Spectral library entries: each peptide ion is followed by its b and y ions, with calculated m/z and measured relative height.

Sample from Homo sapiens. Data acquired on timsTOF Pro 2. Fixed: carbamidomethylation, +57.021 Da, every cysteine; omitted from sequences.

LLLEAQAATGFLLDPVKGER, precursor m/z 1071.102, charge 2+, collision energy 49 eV
- 304.162 <100> [y2]
- 361.183 <51> [y3]
- 489.278 <93> [y4]
- 540.339 <57> [b5]
- 668.398 <49> [b6]
- 685.399 <81> [y6]
- 739.435 <59> [b7]
- 800.426 <62> [y7]
- 810.472 <73> [b8]
- 911.520 <84> [b9]
- 913.510 <45> [y8]
- 1026.594 <66> [y9]
- 1115.609 <33> [b11]
- 1173.663 <53> [y10]
- 1230.684 <49> [y11]
- 1331.732 <60> [y12]
- 1402.769 <78> [y13]
- 1456.805 <70> [b14]
- 1652.926 <39> [b16]
- 1672.902 <60> [y16]

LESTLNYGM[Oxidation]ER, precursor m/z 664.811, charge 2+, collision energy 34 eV
- 431.214 <34> [b4]
- 451.197 <43> [y3]
- 508.218 <33> [y4]
- 544.298 <33> [b5]
- 658.341 <20> [b6]
- 671.282 <41> [y5]
- 785.325 <100> [y6]
- 821.404 <51> [b7]
- 898.409 <21> [y7]
- 999.456 <17> [y8]
- 1086.488 <91> [y9]
- 1215.531 <11> [y10]

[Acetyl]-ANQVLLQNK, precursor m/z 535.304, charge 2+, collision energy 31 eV
- 356.156 <54> [b3]
- 502.298 <53> [y4]
- 568.309 <46> [b5]
- 615.382 <87> [y5]
- 681.393 <46> [b6]
- 714.451 <19> [y6]
- 809.452 <58> [b7]
- 842.509 <33> [y7]
- 956.552 <100> [y8]

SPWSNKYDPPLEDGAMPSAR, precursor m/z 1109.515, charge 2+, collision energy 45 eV
- 430.241 <60> [y4]
- 689.340 <90> [y7]
- 863.405 <63> [b7]
- 978.432 <100> [b8]
- 1075.484 <86> [b9]
- 1529.691 <54> [b13]
- 1586.712 <74> [b14]

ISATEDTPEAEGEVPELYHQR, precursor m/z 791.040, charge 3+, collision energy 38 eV
- 471.743 <100> [y7(2+)]
- 603.300 <29> [y4]
- 678.831 <34> [y11(2+)]
- 716.384 <43> [y5]
- 827.397 <76> [y14(2+)]
- 877.921 <64> [y15(2+)]
- 935.434 <51> [y16(2+)]
- 942.479 <33> [y7]
- 999.956 <35> [y17(2+)]
- 1050.479 <52> [y18(2+)]
- 1227.612 <5> [y10]
- 1356.654 <43> [y11]

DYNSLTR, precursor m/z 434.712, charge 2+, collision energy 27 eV
- 276.167 <49> [y2]
- 279.098 <33> [b2]
- 389.251 <62> [y3]
- 393.140 <36> [b3]
- 476.283 <100> [y4]
- 590.326 <67> [y5]
- 753.389 <24> [y6]

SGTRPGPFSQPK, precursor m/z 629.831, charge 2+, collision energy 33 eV
- 244.166 <93> [y2]
- 402.210 <40> [b4]
- 800.405 <46> [b8]
- 857.452 <51> [y8]
- 1015.496 <100> [b10]

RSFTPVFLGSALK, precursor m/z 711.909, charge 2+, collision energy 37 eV
- 331.234 <53> [y3]
- 391.209 <100> [b3]
- 475.287 <28> [y5]
- 492.257 <38> [b4]
- 588.372 <54> [y6]
- 688.378 <50> [b6]
- 835.446 <11> [b7]
- 931.561 <28> [y9]
- 948.530 <23> [b8]
- 1005.552 <35> [b9]
- 1163.621 <20> [b11]
- 1179.677 <17> [y11]
- 1276.705 <34> [b12]

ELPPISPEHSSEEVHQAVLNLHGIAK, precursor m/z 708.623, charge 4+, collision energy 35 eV
- 525.314 <48> [y5]
- 650.878 <90> [y12(2+)]
- 700.412 <79> [y13(2+)]
- 752.441 <51> [y7]
- 766.367 <61> [b14(2+)]
- 863.451 <74> [b8]
- 872.971 <100> [y16(2+)]
- 916.487 <84> [y17(2+)]
- 964.594 <73> [y9]
- 1035.631 <47> [y10]
- 1163.690 <61> [y11]